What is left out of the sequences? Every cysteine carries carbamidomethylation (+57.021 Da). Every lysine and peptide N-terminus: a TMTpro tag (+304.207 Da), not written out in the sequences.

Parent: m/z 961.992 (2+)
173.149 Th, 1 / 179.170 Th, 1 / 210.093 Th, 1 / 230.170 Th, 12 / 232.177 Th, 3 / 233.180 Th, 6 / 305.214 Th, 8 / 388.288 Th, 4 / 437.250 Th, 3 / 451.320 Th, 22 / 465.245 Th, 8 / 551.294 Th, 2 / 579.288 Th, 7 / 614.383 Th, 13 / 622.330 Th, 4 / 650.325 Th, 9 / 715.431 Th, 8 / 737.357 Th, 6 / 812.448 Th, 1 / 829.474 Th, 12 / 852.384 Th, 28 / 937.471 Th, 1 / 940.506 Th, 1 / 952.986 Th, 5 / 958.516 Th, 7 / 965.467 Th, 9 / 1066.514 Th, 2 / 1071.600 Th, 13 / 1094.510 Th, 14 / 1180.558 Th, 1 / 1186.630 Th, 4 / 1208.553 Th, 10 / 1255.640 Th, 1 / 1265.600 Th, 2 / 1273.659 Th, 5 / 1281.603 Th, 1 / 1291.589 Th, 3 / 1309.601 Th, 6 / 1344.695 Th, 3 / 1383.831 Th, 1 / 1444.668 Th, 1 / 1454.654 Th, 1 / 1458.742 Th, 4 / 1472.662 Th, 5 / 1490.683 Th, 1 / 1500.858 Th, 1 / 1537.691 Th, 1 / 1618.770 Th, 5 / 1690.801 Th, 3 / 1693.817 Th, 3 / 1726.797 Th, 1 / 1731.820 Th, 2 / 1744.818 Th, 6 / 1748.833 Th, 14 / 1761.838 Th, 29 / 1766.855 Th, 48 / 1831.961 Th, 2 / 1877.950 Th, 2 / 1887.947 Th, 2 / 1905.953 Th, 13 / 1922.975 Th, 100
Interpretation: CNASDLENTYK
Conf.: near certain
Monoisotopic mass: 1921.9701 Da; Share of listed intensity explained: 66%; Bond coverage: 10 of 10; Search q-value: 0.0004; Protein: CapZ-interacting protein (RCSD1, A0A9F2R2B1); Protein's organism: Python bivittatus; Precursor neutral mass: 1921.969 Da
Fragment ions:
  305.214 cleaved tag
  437.250 a1+
  451.320 y1+
  465.245 b1+
  551.294 a2+
  579.288 b2+
  614.383 y2+
  622.330 a3+
  650.325 b3+
  715.431 y3+
  737.357 b4+
  812.448 y4-NH3+
  829.474 y4+
  852.384 b5+
  937.471 a6+
  940.506 y5-H2O+
  952.986 precursor-H2O++
  958.516 y5+
  965.467 b6+
  1066.514 a7+
  1071.600 y6+
  1094.510 b7+
  1180.558 a8+
  1186.630 y7+
  1208.553 b8+
  1255.640 y8-H2O+
  1273.659 y8+
  1281.603 a9+
  1291.589 b9-H2O+
  1309.601 b9+
  1344.695 y9+
  1444.668 a10+
  1454.654 b10-H2O+
  1458.742 y10+
  1472.662 b10+
  1922.975 precursor+

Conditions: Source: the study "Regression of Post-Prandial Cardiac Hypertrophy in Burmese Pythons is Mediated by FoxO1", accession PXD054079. Organism of origin: Python bivittatus. Experimental condition: material: heart ventricle tissue; mixed: pooled feeding timepoints (TMT multiplex). Protein cleavage by trypsin. Acquisition was done on Q Exactive HF-X. Note that fragments of known charge are reported as if singly charged.